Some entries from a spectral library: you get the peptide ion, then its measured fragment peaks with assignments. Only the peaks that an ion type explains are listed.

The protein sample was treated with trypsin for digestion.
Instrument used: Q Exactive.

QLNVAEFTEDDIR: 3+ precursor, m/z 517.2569
120.081 ... 100 imm. F
288.204 ... 29 y(2)
175.120 ... 19 y(1)
101.070 ... 12 a(1)
242.151 ... 6 b(2)
158.093 ... 5 y(1)-NH3
271.178 ... 5 y(2)-NH3
647.300 ... 5 y(5)
748.349 ... 5 y(6)
339.169 ... 4 b(3)-NH3
338.181 ... 4 b(3)-H2O
143.119 ... 4 internal-VA-CO
403.230 ... 3 y(3)
171.114 ... 3 internal-VA
356.195 ... 3 b(3)
225.124 ... 2 b(2)-NH3
437.252 ... 2 b(4)-H2O
455.264 ... 2 b(4)
112.088 ... 2 imm. R-NH3
228.135 ... 2 internal-LN
214.118 ... 1 internal-NV
Assignment confidence: almost certain

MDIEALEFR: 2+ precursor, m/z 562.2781
764.395 ... 100 y(6)
635.354 ... 87 y(5)
247.075 ... 80 b(2)
322.187 ... 62 y(2)
877.478 ... 58 y(7)
104.053 ... 56 imm. M
120.081 ... 54 imm. F
175.119 ... 48 y(1)
564.312 ... 25 y(4)
219.080 ... 24 a(2)
158.093 ... 21 y(1)-NH3
305.159 ... 21 y(2)-NH3
201.123 ... 19 internal-DI-CO
102.055 ... 16 imm. E
243.134 ... 15 internal-IE
201.087 ... 14 internal-EA
215.139 ... 13 internal-IE-CO
314.169 ... 12 internal-IEA
746.386 ... 9 y(6)-H2O
173.092 ... 9 internal-EA-CO
451.230 ... 9 y(3)
112.087 ... 9 imm. R-NH3
360.160 ... 8 b(3)
229.117 ... 5 internal-DI
358.161 ... 4 internal-DIE
185.128 ... 4 internal-AL
296.160 ... 4 internal-IEA-H2O
157.134 ... 4 internal-AL-CO
434.199 ... 3 y(3)-NH3
Assignment confidence: almost certain

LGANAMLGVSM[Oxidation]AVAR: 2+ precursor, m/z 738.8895
742.422 ... 100 y(8)-CH4SO
855.505 ... 84 y(9)-CH4SO
986.544 ... 55 y(10)-CH4SO
806.420 ... 41 y(8)
171.113 ... 27 b(2)
175.120 ... 20 y(1)
586.334 ... 20 y(6)-CH4SO
919.510 ... 16 y(9)
650.327 ... 15 y(6)
314.147 ... 14 internal-GANA
1050.540 ... 12 y(10)
339.167 ... 10 b(4)-NH3
427.231 ... 10 b(5)
158.093 ... 10 y(1)-NH3
104.053 ... 10 imm. M
242.150 ... 10 b(3)
410.204 ... 9 b(5)-NH3
257.125 ... 9 internal-ANA
143.118 ... 7 a(2)
246.157 ... 6 y(2)
356.193 ... 4 b(4)
685.403 ... 4 y(7)-CH4SO
541.250 ... 4 b(6)-NH3
317.128 ... 4 internal-NAM
1171.627 ... 3 y(12)-CH4SO
749.392 ... 3 y(7)
558.271 ... 3 b(6)
416.263 ... 3 y(4)
Assignment confidence: almost certain

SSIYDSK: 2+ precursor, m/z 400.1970
234.146 ... 100 y(2)
512.237 ... 47 y(4)
147.077 ... 42 a(2)
129.103 ... 42 y(1)-H2O
147.113 ... 34 y(1)
349.173 ... 32 y(3)
136.076 ... 29 imm. Y
173.129 ... 28 internal-SI-CO
216.135 ... 23 y(2)-H2O
130.087 ... 18 y(1)-NH3
175.072 ... 14 b(2)
625.321 ... 14 y(5)
249.160 ... 12 internal-IY-CO
279.098 ... 10 internal-YD
270.146 ... 7 b(3)-H2O
331.162 ... 6 y(3)-H2O
494.225 ... 6 y(4)-H2O
157.061 ... 6 b(2)-H2O
251.103 ... 5 internal-YD-CO
201.124 ... 5 internal-SI
366.129 ... 4 internal-YDS
277.154 ... 3 internal-IY
392.185 ... 3 internal-IYD
712.349 ... 3 y(6)
203.067 ... 3 internal-DS
217.119 ... 2 y(2)-NH3
Assignment confidence: almost certain